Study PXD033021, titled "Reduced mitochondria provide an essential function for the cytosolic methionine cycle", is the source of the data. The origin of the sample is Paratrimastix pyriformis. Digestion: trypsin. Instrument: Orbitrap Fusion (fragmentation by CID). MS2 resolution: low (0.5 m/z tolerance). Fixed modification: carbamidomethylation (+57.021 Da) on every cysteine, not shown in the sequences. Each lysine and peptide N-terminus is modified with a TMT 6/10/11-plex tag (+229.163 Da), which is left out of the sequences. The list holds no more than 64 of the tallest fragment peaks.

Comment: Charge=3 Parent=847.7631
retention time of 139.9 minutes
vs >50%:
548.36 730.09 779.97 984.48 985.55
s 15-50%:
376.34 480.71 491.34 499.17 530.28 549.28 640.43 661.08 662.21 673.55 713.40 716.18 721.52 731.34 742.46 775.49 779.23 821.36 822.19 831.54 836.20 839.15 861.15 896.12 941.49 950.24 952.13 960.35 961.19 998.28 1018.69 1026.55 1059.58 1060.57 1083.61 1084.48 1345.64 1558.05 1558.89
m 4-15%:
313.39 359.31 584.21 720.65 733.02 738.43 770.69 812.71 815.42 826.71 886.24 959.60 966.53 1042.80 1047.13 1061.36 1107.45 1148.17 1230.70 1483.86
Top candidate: EADGNMLVGNDIVYCLGDK
How sure: 0.99
Theoretical neutral mass: 2540.2657 Da
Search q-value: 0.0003
Source protein: Glyceraldehyde-3-phosphate dehydrogenase (GAPDH3, A0SNX1)
Location: 69-87
Fragment assignments: [(548.36, "y3"), (730.09, "b12(2+)"), (984.48, "y6"), (985.55, "y6+i"), (779.23, "b13(2+)"), (1059.58, "b8"), (673.55, "b11(2+)"), (491.34, "y2"), (821.36, "y5"), (376.34, "y1"), (960.35, "b7"), (861.15, "b14(2+)"), (1083.61, "y7"), (1060.57, "b8+i"), (822.19, "y5+i"), (549.28, "y3+i"), (1345.64, "b11"), (713.40, "y10(2+)"), (961.19, "b7+i"), (1230.70, "b10"), (966.53, "y6-H2O"), (733.02, "y11-H2O(2+)"), (359.31, "b1 or y1-NH3")]